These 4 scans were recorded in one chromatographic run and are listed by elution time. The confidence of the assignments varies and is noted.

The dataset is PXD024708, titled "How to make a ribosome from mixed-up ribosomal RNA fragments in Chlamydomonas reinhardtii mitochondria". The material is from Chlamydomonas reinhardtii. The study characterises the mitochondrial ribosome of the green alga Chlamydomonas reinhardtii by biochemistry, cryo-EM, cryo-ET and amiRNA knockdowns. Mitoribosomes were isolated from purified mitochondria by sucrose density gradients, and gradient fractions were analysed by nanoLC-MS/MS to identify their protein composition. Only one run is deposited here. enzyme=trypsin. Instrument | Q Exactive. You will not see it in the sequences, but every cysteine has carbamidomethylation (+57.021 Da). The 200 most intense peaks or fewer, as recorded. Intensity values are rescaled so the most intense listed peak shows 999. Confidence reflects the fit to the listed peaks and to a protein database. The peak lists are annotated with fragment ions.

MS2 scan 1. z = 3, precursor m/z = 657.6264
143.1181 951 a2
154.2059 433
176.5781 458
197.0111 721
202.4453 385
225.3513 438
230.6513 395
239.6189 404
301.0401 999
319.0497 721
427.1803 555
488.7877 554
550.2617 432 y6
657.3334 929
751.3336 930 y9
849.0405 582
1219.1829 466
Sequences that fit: {"AVSTSPAGGSSSGSSGGSSSGSGR": "60%"}

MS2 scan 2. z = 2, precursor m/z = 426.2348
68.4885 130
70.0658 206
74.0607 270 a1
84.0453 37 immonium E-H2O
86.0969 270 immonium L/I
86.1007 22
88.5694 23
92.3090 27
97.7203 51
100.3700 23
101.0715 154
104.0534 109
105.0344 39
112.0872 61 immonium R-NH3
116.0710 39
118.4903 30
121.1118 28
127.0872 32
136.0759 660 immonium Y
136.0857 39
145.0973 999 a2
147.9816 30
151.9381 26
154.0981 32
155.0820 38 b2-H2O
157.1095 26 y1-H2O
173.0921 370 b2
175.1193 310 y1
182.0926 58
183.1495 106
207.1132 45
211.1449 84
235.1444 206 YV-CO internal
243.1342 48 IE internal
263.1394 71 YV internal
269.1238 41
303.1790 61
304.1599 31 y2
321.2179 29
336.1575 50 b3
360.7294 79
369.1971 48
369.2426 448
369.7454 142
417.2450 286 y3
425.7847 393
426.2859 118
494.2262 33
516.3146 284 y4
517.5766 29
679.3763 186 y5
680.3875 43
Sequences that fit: {"TAYVIER": "98%"}
Protein's organism: Chlamydomonas reinhardtii

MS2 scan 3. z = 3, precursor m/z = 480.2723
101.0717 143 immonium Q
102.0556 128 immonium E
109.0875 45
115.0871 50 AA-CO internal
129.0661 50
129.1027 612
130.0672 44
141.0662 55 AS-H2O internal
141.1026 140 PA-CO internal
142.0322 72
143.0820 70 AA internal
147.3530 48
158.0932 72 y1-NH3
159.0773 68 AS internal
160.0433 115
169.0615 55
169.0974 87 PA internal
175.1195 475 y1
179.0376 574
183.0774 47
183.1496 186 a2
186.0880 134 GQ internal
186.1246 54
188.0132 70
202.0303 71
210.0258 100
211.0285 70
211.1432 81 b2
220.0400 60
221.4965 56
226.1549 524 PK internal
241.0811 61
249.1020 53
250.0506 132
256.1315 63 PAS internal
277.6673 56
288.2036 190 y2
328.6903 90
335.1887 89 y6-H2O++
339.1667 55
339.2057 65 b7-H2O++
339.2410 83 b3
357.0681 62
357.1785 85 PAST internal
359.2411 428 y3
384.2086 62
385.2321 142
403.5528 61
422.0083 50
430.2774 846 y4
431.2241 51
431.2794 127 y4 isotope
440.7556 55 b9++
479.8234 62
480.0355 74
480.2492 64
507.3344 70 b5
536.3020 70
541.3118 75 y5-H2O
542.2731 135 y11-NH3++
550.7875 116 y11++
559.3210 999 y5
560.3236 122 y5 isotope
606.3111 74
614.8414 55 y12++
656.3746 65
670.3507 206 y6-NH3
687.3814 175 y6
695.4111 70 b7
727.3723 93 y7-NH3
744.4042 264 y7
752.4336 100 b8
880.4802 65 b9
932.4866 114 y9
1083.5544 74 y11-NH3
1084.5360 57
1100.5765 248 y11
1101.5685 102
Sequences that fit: {"LPKPASTGQEAALR": "99%"}
Protein's organism: Chlamydomonas reinhardtii

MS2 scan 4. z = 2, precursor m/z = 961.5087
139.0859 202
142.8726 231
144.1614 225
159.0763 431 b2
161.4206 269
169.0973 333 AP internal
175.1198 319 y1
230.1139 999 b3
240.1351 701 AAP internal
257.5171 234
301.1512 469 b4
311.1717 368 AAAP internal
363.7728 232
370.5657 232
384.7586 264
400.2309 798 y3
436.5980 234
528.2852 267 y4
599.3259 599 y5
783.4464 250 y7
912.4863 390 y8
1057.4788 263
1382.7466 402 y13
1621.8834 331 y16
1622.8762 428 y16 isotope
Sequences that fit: {"SAAAPAAATQAVEAIAQPQR": "99%"}
Protein's organism: Chlamydomonas reinhardtii